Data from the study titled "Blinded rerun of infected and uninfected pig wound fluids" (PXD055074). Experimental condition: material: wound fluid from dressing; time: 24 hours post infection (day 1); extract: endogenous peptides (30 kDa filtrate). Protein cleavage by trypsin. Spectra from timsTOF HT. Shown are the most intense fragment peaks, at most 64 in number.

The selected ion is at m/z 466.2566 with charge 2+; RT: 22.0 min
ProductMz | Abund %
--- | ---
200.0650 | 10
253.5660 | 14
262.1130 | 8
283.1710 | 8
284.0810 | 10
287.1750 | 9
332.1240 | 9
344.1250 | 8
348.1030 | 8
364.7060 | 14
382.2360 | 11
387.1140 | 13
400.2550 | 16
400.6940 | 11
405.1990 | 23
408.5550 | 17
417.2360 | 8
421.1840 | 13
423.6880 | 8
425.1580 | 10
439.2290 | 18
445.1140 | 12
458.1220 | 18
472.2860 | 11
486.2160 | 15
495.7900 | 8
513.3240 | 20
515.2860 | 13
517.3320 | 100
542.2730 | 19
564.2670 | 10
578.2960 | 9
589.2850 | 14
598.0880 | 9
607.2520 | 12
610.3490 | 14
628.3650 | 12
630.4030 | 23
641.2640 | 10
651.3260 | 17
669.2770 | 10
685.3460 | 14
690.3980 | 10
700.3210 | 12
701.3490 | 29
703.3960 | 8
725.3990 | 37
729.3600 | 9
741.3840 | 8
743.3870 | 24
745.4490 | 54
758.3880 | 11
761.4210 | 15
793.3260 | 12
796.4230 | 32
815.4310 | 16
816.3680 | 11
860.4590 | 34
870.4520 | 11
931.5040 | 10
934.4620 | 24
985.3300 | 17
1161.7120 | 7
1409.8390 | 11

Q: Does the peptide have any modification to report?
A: None to report.

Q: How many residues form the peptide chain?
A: 9 residues.

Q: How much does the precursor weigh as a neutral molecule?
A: It is 930.499 Da, since (m/z − 1.00728) × 2 gives that value.

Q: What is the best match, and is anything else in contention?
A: ADDLASKIV (prob. 0.98)

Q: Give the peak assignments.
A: 364.7060 [y7-NH3^2], 400.2550 [int(LASK)], 486.2160 [b5], 517.3320 [y5], 701.3490 [b7], 745.4490 [y7], 796.4230 [b8-H2O], 860.4590 [y8], 931.5040 [precursor]

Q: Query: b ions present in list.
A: b5 and b7.

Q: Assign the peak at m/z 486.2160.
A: The peak at m/z 486.2160 comes from b5, that is, the first 5 residues (ADDLA), charge 1+.